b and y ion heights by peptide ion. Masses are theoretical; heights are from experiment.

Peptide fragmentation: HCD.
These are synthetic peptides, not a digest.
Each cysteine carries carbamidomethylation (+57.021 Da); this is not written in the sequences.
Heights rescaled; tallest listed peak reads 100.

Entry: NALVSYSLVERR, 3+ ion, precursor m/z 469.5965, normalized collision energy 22
186.09 <15> = b2
299.17 <14> = b3
331.22 <2> = y2
398.24 <2> = b4
461.76 <5> = y7++
505.27 <40> = y8++
554.81 <88> = y9++
611.35 <100> = y10++
646.87 <12> = y11++

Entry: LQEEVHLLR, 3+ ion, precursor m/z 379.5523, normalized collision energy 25
175.12 <29> = y1
242.15 <29> = b2
269.68 <71> = y4++
288.20 <46> = y2
319.21 <46> = y5++
383.73 <18> = y6++
401.29 <89> = y3
448.25 <96> = y7++
512.28 <43> = y8++
538.35 <100> = y4
637.41 <32> = y5
766.46 <25> = y6
895.50 <4> = y7

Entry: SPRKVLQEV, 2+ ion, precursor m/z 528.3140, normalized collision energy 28
118.09 <12> = y1
247.13 <13> = y2
375.19 <12> = y3
405.25 <24> = b7++
469.29 <6> = b4
469.77 <100> = b8++
484.80 <5> = y8++
488.27 <6> = y4
568.36 <32> = b5
681.44 <57> = b6
809.50 <60> = b7
938.54 <7> = b8

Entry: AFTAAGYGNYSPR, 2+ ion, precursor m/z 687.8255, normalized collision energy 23
175.12 <1> = y1
219.11 <18> = b2
272.17 <17> = y2
320.16 <23> = b3
347.17 <2> = y6++
359.20 <20> = y3
391.20 <15> = b4
462.23 <22> = b5
492.73 <8> = y9++
519.26 <9> = b6
522.27 <7> = y4
528.25 <6> = y10++
578.77 <26> = y11++
636.31 <8> = y5
652.31 <4> = y12++
682.32 <9> = b7
693.33 <52> = y6
739.34 <1> = b8
853.38 <1> = b9
856.39 <27> = y7
913.42 <100> = y8
984.45 <55> = y9
1016.45 <5> = b10
1055.49 <25> = y10
1103.48 <3> = b11
1156.54 <17> = y11

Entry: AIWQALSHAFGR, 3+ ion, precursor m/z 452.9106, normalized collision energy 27
175.12 <2> = y1
185.13 <21> = b2
232.14 <4> = y2
294.16 <8> = y5++
337.67 <10> = y6++
371.21 <2> = b3
379.21 <8> = y3
394.21 <8> = y7++
429.73 <39> = y8++
450.25 <15> = y4
493.76 <28> = y9++
499.27 <3> = b4
586.80 <100> = y10++
587.30 <64> = y5
643.34 <3> = y11++
674.34 <25> = y6
787.42 <16> = y7
858.46 <47> = y8
986.52 <5> = y9

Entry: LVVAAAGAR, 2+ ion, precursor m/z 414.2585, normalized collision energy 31
175.12 <7> = y1
213.16 <35> = b2
303.18 <5> = y3
312.23 <4> = b3
374.21 <10> = y4
445.25 <30> = y5
516.29 <54> = y6
615.36 <100> = y7
714.43 <7> = y8